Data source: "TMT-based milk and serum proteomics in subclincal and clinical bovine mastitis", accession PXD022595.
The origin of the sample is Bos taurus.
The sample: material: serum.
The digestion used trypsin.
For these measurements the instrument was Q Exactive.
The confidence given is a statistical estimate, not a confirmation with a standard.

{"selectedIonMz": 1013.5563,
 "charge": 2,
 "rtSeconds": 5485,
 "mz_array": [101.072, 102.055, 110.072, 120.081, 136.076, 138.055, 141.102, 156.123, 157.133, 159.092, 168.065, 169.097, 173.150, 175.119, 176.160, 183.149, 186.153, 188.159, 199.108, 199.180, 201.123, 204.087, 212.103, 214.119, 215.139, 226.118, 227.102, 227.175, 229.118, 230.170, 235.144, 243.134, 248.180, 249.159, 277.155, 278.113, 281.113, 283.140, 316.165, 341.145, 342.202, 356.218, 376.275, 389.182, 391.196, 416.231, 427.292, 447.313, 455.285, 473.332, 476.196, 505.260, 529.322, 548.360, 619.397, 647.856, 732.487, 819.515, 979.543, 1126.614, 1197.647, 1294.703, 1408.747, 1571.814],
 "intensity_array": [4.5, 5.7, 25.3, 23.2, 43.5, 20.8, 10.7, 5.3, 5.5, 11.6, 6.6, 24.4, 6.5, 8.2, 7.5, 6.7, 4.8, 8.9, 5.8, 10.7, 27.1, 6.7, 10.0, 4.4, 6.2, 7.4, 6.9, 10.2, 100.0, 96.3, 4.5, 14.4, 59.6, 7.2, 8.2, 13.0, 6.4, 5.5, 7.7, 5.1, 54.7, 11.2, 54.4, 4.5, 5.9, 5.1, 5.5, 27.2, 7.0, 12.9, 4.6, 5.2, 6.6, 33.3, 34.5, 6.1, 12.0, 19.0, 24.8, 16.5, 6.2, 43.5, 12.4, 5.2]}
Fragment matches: y1 +K(+229.16) (376.28), y2 +A (447.31), y3 +T (548.36), y4 +A (619.40), y5 +L (732.49), y6 +S (819.52), y7 +C(+57.02) (979.54), y8 +F (1126.61), y9 +A (1197.65), y10 +P (1294.70), y10 2+ (647.86), y11 +N (1408.75), y12 +Y (1571.81), b2 +VE (229.12), b3 +L (342.20), b4 +L (455.29), a2 (201.12), a4 (427.29), int. PA-CO (141.10), int. PA (169.10), int. LL-CO (199.18), int. NP (212.10), int. EL-CO (215.14), int. LL (227.18), int. EL (243.13), int. LY-CO (249.16), int. LY (277.16), int. YN (278.11), int. NPA (283.14), int. PAF (316.17), int. ELL (356.22), int. LYN (391.20), int. PAFC(+57.02) (476.20), E immonium (102.06), F immonium (120.08), Y immonium (136.08), cleaved tag (230.17)
Ranking:
* VELLYNPAFC(+57.02)SLATAK(+229.16)	probable, 90%
PTMs: carbamidomethylation on C10 and a TMT 6/10/11-plex tag on K16
Chemical formula: C90[13C]4H149N20[15N]O26S
Theoretical neutral mass: 2025.0808 Da
Mass error: +8.5 ppm
Explained intensity: 75%
Organism: Bos taurus
Residues whose order the peaks leave open: V1-E2